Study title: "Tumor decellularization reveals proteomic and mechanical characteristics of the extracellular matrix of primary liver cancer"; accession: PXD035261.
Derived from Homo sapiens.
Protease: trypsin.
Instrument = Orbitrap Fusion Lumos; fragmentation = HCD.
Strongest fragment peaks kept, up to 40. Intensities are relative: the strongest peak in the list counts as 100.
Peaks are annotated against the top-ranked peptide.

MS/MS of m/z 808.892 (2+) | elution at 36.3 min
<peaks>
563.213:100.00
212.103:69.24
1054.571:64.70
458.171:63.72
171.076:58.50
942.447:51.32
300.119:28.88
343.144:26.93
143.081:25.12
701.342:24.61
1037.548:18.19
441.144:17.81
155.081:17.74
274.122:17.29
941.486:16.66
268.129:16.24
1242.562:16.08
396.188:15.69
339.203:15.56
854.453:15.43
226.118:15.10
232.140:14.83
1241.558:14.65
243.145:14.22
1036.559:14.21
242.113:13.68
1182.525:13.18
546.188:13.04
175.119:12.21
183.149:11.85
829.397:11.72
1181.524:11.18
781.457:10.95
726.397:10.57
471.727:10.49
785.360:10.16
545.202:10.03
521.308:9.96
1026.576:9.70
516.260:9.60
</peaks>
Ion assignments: 563.213 = y5; 274.122 = b2; 516.260 = b4; 726.397 = b6; 854.453 = b7; 941.486 = b8; 1054.571 = b9; 545.202 = y5-H2O; 546.188 = y5-NH3; 1036.559 = b9-H2O; 1037.548 = b9-NH3; 1026.576 = a9; 339.203 = internal PIQ; 343.144 = internal PNM; 458.171 = internal PNMD
Top candidate: LC(+57.02)NKPIQSLPNMDS [0.90]
Modified residues: carbamidomethylation on C2
Formula: C67H113N19O23S2
Calculated monoisotopic mass: 1615.7698 Da
Matched intensity: 44%
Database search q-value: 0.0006
Taxon: Homo sapiens
Measured neutral mass: 1615.769 Da